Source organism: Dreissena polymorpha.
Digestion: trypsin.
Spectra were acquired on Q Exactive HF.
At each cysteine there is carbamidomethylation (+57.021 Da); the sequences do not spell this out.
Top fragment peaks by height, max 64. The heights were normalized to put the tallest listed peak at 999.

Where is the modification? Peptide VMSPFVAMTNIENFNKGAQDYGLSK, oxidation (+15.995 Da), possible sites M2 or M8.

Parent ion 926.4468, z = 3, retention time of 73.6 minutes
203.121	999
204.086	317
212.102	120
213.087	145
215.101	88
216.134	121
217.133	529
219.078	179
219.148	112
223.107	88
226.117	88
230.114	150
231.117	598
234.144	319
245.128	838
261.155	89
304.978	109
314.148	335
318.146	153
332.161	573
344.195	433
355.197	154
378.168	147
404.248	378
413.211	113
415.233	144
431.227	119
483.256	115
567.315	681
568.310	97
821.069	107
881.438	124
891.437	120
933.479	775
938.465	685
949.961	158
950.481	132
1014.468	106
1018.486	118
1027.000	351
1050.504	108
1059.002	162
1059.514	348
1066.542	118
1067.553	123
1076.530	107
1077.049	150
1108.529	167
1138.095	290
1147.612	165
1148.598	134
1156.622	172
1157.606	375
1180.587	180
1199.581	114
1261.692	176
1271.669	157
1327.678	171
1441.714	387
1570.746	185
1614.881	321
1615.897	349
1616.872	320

The ions b2 at 231.117, y19++ at 1059.002 and y20++ at 1108.529 fit M8 and not M2. The location is M8: VMSPFVAM(+15.99)TNIENFNKGAQDYGLSK.

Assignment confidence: confident
Matched peaks: 203.121 is a2; 216.134 is y2-H2O; 231.117 is b2; 234.144 is y2; 314.148 is internal SPF-H2O; 318.146 is b3; 332.161 is internal SPF; 344.195 is internal PFV; 404.248 is y4; 415.233 is internal PFVA; 431.227 is internal SPFV; 567.315 is y5; 881.438 is y8; 938.465 is y9; 949.961 is y17++; 1014.468 is y18-H2O++; 1027.000 is y19-CH4SO++; 1050.504 is y19-NH3++; 1059.002 is y19++; 1066.542 is y10; 1067.553 is y10 M+1; 1076.530 is y20-CH4SO++; 1108.529 is y20++; 1180.587 is y11; 1327.678 is y12; 1441.714 is y13; 1570.746 is y14